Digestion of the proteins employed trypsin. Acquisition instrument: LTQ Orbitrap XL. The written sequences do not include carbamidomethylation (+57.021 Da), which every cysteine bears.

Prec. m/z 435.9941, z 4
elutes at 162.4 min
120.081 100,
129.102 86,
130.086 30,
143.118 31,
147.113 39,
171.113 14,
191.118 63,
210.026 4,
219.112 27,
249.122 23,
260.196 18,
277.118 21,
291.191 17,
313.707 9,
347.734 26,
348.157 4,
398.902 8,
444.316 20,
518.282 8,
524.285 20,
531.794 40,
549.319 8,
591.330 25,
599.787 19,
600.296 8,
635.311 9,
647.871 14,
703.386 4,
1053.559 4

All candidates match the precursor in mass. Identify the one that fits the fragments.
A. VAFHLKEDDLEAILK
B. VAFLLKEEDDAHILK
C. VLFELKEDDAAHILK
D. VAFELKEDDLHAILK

Option D, VAFELKEDDLHAILK.

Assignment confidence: firm, 99%
What each peak is:
ion	m/z
immonium F	120.081
y1-H2O	129.102
y1-NH3	130.086
a2	143.118
y1	147.113
b2	171.113
int(AF-CO)	191.118
int(AF)	219.112
int(FE-CO)	249.122
y2	260.196
int(FE)	277.118
y5++	291.191
y6++	347.734
int(AFE)	348.157
y4	444.316
y9-H2O++	518.282
y13+++	524.285
y10++	591.330
y11++	647.871
y12-H2O++	703.386
y9	1053.559